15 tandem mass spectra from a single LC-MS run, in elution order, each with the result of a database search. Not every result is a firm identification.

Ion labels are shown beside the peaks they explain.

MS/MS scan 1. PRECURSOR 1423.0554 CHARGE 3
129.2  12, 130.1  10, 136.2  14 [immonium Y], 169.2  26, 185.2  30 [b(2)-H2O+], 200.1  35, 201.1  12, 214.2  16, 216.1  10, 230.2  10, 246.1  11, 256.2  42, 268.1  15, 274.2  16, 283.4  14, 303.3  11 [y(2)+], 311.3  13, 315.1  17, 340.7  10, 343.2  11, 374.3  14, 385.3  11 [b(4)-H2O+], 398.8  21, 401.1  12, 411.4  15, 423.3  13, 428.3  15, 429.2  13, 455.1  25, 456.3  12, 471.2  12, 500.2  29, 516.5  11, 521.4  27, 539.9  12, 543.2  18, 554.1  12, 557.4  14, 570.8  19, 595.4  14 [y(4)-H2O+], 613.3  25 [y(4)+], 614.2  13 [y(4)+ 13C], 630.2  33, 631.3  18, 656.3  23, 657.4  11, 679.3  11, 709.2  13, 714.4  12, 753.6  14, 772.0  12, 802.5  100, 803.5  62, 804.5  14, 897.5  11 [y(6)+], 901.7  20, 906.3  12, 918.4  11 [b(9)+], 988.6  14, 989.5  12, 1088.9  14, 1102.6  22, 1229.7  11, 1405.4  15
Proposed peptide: TTLSSVSELAVNEGVTYGLFFSGILGGSFYC(+57.02)LRKFYQR [30%]; or WTGVDTKPLC(+57.02)AQVDKSIELFN(+0.98)TFKPATPYSPKWGLDR [10%]

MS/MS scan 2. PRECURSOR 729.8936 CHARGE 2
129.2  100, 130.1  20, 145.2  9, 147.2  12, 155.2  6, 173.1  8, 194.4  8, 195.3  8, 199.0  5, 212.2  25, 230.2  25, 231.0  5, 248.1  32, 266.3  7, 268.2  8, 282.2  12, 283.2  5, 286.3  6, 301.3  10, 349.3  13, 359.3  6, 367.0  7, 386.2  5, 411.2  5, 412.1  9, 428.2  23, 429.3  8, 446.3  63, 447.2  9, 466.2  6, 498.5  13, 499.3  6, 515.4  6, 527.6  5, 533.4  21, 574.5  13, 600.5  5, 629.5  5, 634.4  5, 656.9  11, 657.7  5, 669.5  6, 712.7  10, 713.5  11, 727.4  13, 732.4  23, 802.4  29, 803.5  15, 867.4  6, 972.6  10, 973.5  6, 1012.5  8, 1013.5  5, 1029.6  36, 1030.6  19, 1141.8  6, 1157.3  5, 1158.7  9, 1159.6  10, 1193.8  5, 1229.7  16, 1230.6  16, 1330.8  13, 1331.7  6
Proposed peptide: unidentified

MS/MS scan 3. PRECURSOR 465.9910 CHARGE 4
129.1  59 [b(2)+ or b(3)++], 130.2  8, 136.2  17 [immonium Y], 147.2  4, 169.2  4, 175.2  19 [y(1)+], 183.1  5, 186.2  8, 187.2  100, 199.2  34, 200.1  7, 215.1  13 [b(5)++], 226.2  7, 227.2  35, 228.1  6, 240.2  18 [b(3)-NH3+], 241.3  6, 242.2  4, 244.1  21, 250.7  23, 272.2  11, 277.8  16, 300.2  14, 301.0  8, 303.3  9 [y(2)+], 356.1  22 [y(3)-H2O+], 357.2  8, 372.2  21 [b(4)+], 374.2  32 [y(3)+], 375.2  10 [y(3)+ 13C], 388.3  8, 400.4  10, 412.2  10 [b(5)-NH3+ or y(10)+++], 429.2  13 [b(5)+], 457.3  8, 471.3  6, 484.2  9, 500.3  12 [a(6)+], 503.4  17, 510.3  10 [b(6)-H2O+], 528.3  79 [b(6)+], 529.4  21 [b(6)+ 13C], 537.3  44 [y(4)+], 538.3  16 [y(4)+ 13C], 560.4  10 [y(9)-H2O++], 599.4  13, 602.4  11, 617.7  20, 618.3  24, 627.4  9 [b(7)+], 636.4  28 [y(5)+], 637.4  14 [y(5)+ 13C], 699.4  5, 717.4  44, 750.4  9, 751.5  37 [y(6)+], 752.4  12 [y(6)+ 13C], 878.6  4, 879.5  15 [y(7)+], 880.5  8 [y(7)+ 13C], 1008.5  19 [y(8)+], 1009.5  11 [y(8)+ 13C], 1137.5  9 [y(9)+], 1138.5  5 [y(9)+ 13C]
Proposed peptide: AGKDGVVPEEKN(+0.98)VYAQR [95%]

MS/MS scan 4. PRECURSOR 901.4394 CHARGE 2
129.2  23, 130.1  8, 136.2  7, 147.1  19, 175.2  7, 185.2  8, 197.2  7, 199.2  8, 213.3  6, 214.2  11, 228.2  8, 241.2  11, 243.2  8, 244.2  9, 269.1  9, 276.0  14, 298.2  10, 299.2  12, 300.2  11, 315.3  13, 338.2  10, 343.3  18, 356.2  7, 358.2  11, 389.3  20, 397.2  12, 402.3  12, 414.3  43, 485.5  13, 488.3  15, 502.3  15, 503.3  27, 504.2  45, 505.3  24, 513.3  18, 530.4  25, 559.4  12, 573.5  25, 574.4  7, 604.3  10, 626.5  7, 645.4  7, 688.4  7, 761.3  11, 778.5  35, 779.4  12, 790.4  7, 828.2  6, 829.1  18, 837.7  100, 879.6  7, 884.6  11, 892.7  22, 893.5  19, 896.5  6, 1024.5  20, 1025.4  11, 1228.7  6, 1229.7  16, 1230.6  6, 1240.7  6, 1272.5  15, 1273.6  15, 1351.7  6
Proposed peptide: unknown

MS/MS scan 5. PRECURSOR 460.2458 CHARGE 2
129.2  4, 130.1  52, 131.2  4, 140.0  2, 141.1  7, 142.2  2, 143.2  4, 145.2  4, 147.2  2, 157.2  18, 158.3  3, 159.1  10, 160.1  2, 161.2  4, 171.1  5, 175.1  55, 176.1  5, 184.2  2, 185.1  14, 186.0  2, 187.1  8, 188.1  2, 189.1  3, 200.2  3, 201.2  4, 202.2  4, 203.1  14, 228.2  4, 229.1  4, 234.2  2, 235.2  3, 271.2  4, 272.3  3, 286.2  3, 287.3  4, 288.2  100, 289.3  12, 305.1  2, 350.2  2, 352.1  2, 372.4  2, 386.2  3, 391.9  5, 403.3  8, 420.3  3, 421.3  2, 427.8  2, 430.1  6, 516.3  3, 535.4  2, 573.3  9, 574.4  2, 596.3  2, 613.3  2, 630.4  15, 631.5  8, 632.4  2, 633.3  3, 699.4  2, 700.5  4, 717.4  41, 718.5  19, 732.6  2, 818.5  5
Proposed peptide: no peptide assigned

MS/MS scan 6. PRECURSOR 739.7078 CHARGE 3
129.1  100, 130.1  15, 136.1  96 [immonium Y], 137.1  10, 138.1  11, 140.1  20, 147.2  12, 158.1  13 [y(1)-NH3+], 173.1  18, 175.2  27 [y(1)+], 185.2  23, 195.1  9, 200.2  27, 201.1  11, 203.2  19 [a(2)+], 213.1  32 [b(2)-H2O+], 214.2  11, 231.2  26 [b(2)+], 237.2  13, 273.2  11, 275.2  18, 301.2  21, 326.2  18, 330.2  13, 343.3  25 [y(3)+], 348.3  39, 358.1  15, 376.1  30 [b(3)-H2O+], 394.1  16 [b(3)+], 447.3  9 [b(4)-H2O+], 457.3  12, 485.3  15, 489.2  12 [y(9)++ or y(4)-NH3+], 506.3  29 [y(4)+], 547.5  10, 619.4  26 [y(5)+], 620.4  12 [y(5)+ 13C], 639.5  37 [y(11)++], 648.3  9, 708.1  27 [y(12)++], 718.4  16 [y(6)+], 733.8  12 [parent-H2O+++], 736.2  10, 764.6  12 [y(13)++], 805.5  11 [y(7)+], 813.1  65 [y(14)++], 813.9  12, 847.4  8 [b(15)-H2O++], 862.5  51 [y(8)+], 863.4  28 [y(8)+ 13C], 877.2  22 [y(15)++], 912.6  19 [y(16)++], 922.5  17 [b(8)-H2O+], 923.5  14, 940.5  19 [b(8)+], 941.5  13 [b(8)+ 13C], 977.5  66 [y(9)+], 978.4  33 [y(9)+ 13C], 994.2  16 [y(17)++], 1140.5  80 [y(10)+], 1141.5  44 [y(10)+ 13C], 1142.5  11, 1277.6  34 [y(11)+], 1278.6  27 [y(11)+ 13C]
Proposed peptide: ETYAKPLHHYN(+0.98)GSVIYPAR [98%]

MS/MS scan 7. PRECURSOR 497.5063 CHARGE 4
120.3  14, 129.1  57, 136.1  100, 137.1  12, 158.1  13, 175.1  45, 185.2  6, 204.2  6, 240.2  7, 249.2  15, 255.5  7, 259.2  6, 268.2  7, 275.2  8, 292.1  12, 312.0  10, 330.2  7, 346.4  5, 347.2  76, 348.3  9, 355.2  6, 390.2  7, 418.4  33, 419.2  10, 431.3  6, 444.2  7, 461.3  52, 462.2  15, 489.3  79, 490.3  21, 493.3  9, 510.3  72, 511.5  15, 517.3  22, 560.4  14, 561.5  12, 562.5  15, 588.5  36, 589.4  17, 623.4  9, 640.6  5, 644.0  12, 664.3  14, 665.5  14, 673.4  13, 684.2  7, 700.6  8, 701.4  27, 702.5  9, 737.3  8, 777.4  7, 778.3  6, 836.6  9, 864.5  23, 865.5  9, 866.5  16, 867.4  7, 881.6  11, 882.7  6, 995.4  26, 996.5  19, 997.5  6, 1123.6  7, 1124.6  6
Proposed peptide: no reliable match

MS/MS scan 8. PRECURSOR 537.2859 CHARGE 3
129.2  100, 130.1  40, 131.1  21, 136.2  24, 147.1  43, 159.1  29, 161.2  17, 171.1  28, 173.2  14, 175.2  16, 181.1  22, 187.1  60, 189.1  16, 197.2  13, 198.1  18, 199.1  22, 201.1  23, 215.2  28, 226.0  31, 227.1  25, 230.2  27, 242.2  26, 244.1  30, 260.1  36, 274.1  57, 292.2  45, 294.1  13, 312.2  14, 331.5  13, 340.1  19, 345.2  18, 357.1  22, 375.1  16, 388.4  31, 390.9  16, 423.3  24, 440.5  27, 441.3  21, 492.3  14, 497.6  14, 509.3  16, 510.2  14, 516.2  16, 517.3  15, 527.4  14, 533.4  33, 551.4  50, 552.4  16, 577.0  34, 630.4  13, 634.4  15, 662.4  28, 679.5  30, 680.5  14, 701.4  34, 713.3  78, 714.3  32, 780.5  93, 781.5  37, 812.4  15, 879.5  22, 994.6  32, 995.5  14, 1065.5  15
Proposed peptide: none found

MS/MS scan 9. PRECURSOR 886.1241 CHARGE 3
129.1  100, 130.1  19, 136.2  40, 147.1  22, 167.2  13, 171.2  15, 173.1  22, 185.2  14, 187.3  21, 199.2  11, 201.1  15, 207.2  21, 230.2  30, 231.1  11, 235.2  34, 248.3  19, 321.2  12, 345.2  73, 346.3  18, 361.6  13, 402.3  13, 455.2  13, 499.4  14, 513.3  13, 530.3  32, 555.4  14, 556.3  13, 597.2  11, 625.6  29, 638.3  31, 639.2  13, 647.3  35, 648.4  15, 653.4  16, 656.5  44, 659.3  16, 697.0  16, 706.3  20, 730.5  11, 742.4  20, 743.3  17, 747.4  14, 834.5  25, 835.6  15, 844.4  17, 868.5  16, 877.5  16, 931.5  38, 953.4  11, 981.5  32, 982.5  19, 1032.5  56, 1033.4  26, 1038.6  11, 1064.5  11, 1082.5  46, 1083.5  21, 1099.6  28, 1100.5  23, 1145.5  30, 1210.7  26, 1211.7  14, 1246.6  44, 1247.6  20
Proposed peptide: no reliable match

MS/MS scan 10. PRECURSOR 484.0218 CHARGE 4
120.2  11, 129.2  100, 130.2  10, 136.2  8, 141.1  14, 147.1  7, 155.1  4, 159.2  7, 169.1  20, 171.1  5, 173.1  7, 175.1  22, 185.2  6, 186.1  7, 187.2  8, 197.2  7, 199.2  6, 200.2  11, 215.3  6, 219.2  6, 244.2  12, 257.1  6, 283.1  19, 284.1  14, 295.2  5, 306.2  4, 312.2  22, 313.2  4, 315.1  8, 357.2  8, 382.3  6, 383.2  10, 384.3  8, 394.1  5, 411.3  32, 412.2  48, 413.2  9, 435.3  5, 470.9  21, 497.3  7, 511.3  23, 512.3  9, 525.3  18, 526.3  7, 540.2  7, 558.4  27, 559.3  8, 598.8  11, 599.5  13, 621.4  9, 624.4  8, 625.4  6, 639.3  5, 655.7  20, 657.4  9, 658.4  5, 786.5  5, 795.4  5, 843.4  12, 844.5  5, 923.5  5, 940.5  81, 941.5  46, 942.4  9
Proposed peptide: none found

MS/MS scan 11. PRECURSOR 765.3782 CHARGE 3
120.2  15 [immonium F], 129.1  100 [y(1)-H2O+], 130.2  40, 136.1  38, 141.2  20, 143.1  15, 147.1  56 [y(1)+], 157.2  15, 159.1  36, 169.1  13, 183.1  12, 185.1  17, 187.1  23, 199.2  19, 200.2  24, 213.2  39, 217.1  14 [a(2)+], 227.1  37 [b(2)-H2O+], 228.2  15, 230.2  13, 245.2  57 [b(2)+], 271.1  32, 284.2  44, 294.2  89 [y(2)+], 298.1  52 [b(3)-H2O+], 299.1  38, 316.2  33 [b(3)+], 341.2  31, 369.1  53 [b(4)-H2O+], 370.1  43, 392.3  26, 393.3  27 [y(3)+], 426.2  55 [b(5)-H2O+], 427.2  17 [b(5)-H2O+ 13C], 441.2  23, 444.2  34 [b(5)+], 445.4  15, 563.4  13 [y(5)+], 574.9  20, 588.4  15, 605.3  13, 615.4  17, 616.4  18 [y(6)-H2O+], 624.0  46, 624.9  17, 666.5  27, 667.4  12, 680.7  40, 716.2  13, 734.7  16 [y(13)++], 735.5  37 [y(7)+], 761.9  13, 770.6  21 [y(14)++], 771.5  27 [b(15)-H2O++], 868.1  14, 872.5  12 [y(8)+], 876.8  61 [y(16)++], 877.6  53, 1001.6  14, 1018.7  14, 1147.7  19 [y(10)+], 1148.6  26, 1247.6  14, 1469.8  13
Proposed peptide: Q(+0.98)DAAGVPDAPSHFQHTAGLVFK [98%]

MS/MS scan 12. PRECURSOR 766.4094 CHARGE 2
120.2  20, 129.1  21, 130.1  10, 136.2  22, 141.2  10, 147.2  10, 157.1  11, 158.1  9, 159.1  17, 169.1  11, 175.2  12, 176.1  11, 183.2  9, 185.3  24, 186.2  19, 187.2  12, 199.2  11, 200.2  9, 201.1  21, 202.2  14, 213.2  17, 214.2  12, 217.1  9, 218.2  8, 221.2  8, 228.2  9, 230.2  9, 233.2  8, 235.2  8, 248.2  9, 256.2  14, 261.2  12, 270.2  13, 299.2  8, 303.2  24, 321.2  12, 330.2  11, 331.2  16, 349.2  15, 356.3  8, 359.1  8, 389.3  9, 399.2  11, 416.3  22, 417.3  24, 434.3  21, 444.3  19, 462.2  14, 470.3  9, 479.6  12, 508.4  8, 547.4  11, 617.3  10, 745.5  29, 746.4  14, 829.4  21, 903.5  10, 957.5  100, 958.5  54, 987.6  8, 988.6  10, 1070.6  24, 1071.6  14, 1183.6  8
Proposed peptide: unassigned

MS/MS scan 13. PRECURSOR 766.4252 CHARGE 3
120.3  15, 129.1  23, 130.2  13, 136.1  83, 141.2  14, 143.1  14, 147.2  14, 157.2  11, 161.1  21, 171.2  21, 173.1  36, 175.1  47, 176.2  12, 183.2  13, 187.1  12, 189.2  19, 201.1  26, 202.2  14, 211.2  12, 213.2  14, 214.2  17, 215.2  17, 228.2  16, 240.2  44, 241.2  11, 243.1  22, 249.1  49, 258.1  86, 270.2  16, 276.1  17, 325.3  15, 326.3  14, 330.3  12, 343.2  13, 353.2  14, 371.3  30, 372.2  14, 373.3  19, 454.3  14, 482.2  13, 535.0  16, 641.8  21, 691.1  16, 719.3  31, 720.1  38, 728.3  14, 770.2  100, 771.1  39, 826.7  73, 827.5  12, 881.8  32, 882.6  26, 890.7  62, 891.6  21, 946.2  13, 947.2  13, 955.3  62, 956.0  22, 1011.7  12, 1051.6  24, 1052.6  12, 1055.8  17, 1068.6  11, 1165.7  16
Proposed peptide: no confident match

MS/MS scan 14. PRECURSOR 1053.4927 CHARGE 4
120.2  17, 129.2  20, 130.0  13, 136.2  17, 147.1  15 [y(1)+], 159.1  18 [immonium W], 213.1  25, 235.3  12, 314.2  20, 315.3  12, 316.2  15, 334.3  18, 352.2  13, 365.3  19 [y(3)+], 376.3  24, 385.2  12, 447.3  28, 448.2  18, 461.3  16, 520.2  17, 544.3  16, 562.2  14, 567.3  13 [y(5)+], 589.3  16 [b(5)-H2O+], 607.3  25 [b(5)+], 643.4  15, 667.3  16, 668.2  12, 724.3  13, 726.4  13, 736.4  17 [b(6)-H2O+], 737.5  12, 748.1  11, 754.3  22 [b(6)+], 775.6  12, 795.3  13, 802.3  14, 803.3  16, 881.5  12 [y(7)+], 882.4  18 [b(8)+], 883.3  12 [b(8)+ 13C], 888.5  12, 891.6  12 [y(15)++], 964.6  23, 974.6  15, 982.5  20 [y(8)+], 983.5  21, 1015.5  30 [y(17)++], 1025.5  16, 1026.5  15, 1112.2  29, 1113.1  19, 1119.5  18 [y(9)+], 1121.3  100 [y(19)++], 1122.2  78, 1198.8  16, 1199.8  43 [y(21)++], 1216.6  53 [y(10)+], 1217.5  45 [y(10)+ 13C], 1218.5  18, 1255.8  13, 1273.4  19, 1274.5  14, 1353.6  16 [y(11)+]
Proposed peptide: FGSWEFGAM(+15.99)QDISDIIGVPDTFTVN(+0.98)IHPHTWQSDAFK [70%]; or FGSWEFGAM(+15.99)Q(+0.98)DISDIIGVPDTFTVNIHPHTWQSDAFK [10%]
The doubt is over which residue is modified.

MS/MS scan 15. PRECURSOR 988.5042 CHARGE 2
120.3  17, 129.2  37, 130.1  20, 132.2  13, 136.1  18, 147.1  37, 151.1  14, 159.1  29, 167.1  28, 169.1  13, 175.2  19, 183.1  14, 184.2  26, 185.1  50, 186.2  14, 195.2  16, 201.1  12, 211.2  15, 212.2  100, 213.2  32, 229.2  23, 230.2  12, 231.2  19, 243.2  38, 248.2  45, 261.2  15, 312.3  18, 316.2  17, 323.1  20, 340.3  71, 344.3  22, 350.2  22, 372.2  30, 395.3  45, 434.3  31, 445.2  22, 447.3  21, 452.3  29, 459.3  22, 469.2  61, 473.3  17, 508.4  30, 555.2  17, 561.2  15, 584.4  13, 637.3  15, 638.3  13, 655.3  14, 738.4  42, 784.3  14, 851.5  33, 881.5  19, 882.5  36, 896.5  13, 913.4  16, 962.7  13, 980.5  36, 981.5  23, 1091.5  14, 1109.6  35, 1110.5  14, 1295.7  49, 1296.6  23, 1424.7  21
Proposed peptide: unassigned

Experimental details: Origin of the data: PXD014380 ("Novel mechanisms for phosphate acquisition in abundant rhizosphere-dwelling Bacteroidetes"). Organism: Flavobacterium sp. 316. The study asks how rhizosphere Flavobacterium acquire phosphorus. The model strain Flavobacterium johnsoniae DSM2064 was grown in triplicate cultures in minimal medium with replete or deplete phosphate, and proteins were analysed by label-free shotgun proteomics. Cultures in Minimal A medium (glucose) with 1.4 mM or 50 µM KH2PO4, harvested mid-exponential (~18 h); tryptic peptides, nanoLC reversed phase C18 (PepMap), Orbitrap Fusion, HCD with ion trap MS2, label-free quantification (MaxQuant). Conditions of this sample: strain: DSM2064 (UW101); treatment: phosphate deplete; dose: 50 µM KH2PO4; medium: Minimal A medium with glucose. Digestion protease: trypsin. Tandem mass spectra were obtained on Orbitrap Fusion ETD. Fragment m/z values are accurate only to about 0.5.